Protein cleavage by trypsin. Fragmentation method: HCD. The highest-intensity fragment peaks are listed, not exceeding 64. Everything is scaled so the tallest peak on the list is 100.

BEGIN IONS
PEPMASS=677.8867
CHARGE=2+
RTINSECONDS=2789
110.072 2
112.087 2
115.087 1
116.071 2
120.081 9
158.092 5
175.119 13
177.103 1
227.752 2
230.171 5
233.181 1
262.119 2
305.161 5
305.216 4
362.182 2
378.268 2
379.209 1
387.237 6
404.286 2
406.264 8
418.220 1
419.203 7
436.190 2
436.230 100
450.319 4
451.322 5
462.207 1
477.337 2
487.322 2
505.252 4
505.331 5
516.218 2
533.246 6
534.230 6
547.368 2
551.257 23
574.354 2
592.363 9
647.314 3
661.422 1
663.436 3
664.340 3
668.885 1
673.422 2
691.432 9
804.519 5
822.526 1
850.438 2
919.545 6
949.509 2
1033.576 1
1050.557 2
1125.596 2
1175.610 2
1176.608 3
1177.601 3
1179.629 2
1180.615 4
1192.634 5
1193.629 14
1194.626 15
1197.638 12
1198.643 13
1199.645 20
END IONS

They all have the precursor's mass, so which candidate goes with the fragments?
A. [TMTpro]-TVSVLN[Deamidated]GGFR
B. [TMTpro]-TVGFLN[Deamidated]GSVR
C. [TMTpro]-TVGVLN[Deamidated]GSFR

A
The b and y ions that match come to 14 for A, 5 for B and 7 for C.

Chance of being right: 99%
Explained peaks: 436.230 is y4, 551.257 is y5, 175.119 is y1, 592.363 is b3, 691.432 is b4, 120.081 is immonium F, 406.264 is b1, 419.203 is y4-NH3, 919.545 is b6, 534.230 is y5-NH3, 158.092 is y1-NH3, 505.331 is b2, 804.519 is b5, 305.161 is y2-NH3, 305.216 is intact tag, 647.314 is y6-NH3, 663.436 is a4, 664.340 is y6, 673.422 is b4-H2O, 850.438 is y8, 949.509 is y9, 574.354 is b3-H2O, 378.268 is a1, 362.182 is y3-NH3, 477.337 is a2, 112.087 is immonium R-NH3, 262.119 is int(GGF), 487.322 is b2-H2O, 379.209 is y3, 668.885 is precursor-H2O²⁺, 418.220 is y4-H2O, 1033.576 is b8